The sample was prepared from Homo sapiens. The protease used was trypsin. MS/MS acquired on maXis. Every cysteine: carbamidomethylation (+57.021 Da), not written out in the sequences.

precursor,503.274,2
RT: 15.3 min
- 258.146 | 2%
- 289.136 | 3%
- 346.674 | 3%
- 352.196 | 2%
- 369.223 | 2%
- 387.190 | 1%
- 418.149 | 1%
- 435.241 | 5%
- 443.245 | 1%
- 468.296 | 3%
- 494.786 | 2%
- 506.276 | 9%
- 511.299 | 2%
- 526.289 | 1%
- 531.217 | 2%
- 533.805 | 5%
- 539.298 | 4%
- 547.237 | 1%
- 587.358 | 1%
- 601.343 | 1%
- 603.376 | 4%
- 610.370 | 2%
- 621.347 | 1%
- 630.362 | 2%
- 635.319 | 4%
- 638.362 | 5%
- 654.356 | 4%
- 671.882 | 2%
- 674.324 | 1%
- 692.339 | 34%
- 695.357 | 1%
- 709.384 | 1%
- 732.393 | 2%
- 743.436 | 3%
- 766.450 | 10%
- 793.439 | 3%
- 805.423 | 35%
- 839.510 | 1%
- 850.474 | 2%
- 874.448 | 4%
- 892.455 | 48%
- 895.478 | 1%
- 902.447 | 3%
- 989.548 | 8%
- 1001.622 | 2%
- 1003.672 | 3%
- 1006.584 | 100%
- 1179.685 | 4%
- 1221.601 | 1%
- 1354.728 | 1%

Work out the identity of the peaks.
SLG internal	258.146
y6^2+	346.674
SLGE internal	387.190
y3	435.241
y4	506.276
y5	635.319
y6-H2O	674.324
y6	692.339
y7	805.423
y8-H2O	874.448
y8	892.455

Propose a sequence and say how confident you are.
ISLGEACKK (confidence 99%)

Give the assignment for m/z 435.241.
Ion y3 is the peak at m/z 435.241: the last 3 residues (CKK), charge 1+.